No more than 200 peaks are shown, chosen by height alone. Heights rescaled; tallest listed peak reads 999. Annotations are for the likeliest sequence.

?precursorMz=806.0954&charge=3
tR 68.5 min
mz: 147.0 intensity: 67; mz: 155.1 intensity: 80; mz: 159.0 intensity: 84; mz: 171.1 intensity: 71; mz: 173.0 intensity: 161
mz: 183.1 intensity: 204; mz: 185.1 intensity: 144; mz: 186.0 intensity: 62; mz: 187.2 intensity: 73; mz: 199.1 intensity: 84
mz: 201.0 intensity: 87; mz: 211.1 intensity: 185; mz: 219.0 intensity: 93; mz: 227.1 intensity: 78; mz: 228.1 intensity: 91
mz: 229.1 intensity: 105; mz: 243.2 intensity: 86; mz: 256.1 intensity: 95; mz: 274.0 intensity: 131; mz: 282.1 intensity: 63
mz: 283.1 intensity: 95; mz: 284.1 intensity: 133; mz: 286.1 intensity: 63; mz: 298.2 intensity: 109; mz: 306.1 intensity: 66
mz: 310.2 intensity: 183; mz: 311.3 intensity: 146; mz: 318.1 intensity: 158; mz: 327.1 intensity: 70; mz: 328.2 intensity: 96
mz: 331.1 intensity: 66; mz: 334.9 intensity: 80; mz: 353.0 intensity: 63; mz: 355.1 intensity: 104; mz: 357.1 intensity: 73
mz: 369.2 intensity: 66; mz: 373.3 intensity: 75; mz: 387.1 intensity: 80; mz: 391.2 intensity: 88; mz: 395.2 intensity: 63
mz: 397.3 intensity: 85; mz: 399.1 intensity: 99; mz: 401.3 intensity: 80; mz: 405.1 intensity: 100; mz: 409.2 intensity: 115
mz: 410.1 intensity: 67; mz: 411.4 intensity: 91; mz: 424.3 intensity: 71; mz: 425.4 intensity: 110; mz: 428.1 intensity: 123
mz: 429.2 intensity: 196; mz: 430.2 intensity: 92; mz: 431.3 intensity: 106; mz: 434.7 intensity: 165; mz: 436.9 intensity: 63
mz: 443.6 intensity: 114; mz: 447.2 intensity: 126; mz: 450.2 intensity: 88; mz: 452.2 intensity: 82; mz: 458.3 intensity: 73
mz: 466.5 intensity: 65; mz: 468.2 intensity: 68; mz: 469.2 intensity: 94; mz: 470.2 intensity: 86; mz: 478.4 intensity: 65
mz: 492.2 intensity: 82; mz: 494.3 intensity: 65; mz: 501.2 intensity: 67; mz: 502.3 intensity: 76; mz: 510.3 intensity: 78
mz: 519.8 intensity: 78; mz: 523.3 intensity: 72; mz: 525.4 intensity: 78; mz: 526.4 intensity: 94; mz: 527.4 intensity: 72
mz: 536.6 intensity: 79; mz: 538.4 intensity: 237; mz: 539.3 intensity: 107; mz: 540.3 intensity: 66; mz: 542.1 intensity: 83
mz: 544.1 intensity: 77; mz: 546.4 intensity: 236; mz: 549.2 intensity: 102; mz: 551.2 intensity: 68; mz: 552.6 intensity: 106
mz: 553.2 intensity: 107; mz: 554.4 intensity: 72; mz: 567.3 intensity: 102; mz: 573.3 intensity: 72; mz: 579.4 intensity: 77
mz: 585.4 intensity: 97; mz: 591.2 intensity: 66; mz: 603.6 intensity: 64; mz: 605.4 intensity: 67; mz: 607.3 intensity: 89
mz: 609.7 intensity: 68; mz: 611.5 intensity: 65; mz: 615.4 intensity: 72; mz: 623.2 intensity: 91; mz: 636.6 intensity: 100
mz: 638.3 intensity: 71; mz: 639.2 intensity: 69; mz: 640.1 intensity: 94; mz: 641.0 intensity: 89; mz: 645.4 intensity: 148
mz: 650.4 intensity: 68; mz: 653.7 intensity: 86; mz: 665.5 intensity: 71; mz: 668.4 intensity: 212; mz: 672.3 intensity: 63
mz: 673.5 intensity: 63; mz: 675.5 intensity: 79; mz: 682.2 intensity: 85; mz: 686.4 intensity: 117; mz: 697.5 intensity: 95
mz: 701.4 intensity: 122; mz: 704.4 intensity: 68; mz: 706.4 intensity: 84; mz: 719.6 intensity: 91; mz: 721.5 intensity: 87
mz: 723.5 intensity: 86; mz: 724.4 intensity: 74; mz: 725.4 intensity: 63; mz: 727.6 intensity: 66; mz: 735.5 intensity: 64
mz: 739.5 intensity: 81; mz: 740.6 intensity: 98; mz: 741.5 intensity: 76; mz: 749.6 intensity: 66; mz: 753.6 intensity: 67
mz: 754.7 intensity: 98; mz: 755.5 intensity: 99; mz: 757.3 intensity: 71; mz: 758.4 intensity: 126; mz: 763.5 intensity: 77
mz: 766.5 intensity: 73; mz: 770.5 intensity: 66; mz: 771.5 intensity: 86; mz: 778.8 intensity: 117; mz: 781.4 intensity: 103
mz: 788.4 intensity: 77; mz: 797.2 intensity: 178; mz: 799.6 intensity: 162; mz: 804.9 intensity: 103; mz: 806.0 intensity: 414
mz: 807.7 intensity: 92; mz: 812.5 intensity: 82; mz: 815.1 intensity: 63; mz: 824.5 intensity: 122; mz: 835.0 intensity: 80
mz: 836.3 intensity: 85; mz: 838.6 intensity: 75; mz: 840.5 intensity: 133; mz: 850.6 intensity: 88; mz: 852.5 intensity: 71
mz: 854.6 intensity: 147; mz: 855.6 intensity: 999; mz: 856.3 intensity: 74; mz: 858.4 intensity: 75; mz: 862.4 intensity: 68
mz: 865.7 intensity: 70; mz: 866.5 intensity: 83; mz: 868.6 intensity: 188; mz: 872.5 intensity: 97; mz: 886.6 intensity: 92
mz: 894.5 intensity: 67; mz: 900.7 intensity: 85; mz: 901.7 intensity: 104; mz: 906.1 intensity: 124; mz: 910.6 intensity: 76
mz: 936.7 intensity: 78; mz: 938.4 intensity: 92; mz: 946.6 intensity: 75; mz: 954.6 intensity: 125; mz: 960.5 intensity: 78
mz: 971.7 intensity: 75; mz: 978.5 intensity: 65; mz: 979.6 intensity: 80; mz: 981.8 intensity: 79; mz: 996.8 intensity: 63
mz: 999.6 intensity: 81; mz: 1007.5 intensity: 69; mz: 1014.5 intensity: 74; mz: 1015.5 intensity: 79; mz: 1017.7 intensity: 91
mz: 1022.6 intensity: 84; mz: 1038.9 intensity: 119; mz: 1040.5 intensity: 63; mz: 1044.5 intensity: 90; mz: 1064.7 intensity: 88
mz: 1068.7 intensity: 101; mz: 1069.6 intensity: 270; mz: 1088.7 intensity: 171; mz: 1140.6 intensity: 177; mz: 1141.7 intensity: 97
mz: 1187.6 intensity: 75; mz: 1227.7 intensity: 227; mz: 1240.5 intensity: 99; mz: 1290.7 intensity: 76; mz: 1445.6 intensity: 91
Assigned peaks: 447.2 -> y3 +EYK[+8.0142], 546.4 -> y4 +V, 645.4 -> y5 +V, 758.4 -> y6 +L, 855.6 -> y7 +P, 954.6 -> y8 +V, 1069.6 -> y9 +D, 1140.6 -> y10 +A, 1227.7 -> y11 +S, 1017.7 -> y19++, 173.0 -> b2 +AT, 757.3 -> b8, 971.7 -> b10 +TL, 781.4 -> b16++, 886.6 -> b18++ +PL, 429.2 -> y3-H2O, 1141.7 -> y10 isotope
First choice: ATPLSSTVTLSMSADVPLVVEYK[+8.0142]
ID confidence: almost certain
Also possible: -
Mods: a heavy SILAC label on K23; Precursor error: -2.3 ppm; Bond coverage: 13 of 22; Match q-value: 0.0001; Protein match: Proliferating cell nuclear antigen (PCNA, P12004); Measured neutral mass: 2415.264 Da; Residues the ladder does not order: A1-T2, P3-L4, S5-V8, T9-L10, S11-M12, E21-K23

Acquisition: The specimen is from Homo sapiens. Experimental condition: strain: HEK293 Flp-In T-REx; material: whole cell lysate; medium: SILAC DMEM high glucose with 10% dialyzed FBS; time: 72 h after siRNA transfection; silac mix: TRABD siRNA versus non-targeting siRNA. Proteolytic enzyme: trypsin. Note that the data were acquired on Orbitrap Ascend with HCD fragmentation. Fragments were measured at unit resolution, so match them within 0.5 m/z.